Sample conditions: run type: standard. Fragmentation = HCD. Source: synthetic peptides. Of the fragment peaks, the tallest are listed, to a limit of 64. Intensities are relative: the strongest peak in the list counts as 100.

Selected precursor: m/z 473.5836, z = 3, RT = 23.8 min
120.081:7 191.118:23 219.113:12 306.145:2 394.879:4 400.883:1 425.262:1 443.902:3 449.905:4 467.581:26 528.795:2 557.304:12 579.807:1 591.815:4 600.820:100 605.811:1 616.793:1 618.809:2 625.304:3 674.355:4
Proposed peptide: AFSGSSDLTKHIR
Confidence: very likely
Formula: C61H99N19O20
Calculated monoisotopic mass: 1417.7314 Da
Backbone bonds with an ion: 5 of 12
Measured neutral mass: 1417.729 Da
Peak labels:
120.081	immonium F
191.118	a2
219.113	b2
306.145	b3
400.883	y11+++
425.262	y3
449.905	y12+++
467.581	prec-H2O+++
528.795	y9++
557.304	y10++
591.815	y11-H2O++
600.820	y11++
674.355	y12++